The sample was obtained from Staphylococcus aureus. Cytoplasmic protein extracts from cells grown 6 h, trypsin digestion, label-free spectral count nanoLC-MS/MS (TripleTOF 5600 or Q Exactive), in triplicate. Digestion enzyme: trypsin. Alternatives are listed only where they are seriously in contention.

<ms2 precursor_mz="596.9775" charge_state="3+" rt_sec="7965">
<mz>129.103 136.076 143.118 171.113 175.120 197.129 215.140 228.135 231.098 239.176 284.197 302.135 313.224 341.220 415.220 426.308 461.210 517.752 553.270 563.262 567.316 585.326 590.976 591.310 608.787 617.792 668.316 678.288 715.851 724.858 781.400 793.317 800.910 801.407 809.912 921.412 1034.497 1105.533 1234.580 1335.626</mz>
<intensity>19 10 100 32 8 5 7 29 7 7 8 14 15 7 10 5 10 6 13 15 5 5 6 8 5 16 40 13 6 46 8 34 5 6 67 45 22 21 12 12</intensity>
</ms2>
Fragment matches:
y1 +R: 175.120
y4 +QME: 563.262
y5 +D: 678.288
y6 +D: 793.317
y7 +K: 921.412
y7(2+): 461.210
y8 +I: 1034.497
y8(2+): 517.752
y9 +A: 1105.533
y9(2+): 553.270
y10 +E: 1234.580
y10(2+): 617.792
y11 +T: 1335.626
y11(2+): 668.316
y12(2+) +L: 724.858
y13(2+) +L: 781.400
y14(2+) +G: 809.912
b2 +GL: 171.113
b3 +G: 228.135
b4 +L: 341.220
y10-H2O(2+): 608.787
y12-H2O(2+): 715.851
y14-H2O(2+): 800.910
a2: 143.118
a4: 313.224
precursor-H2O(3+): 590.976
internal-LT-H2O: 197.129
internal-LT: 215.140
internal-TE: 231.098
internal-LGL: 284.197
internal-TEA: 302.135
internal-LTEA: 415.220
precursor-H2O(3+)+i: 591.310
y14-H2O(2+)+i: 801.407
Call: GLGLLTEAIKDDQMER
Conf.: 0.99
Monoisotopic mass: 1787.9087 Da; Precursor error: +1.1 ppm; Matched intensity: 93%; Backbone bonds with an ion: 12 of 15; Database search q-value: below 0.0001; Residues whose order the peaks leave open: G1-L2, Q13-E15